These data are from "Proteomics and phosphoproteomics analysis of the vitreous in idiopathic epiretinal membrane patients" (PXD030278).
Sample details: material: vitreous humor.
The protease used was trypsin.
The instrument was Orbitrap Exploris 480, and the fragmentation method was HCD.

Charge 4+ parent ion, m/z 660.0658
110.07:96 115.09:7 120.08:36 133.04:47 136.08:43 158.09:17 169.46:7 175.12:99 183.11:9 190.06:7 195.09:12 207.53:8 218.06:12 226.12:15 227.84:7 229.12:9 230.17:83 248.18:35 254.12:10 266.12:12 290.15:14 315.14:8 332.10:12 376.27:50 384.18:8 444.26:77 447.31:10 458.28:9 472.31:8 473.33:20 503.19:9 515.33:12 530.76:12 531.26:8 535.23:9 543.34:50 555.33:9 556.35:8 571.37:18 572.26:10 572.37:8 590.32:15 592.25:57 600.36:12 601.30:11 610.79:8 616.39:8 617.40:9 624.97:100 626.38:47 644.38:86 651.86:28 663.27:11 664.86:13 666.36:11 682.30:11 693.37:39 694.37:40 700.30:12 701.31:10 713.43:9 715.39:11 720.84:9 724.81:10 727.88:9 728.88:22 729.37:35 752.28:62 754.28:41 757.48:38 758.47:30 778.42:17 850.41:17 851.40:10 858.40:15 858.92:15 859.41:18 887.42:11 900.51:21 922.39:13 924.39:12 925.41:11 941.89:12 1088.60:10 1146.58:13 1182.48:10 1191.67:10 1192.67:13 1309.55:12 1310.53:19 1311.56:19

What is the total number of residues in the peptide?
22 residues long.

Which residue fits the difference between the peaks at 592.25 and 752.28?
The observed gap, 160.03, agrees with the residue mass of cysteine (C) with carbamidomethylation, 160.03.

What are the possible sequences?
(+229.16)-VDVTLPSSYHGAVC(+57.02)GLC(+57.02)GNMDR
Posterior probability: 99%

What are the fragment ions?
  175.12 y1+
  110.07 imm H
  644.38 b4+
  230.17 intact tag
  444.26 b2+
  752.28 y6+
  592.25 y5+
  543.34 b3+
  133.04 imm C(cam)
  626.38 b4-H2O+
  136.08 imm Y
  693.37 b11++
  757.48 b5+
  728.88 b12++
  158.09 y1-NH3+
  778.42 b13++
  290.15 y2+
  664.86 b10++
  1192.67 b9+ iso1
  922.39 y8+
  266.12 int. HGA
  515.33 a3+
  218.06 int. C(+57.02)G
  195.09 int. HG
  1309.55 y12+
  1191.67 b9+
  535.23 y4+
  616.39 a4+
  190.06 int. C(+57.02)G-CO

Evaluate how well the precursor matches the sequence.
The m/z calculates to 660.0660, so the error is -0.3 ppm.

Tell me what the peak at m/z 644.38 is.
m/z 644.38 is assigned as b4+, that is, the first 4 residues (VDVT), charge 1+.

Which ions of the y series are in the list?
y1, y2, y4, y5, y6, y8 and y12.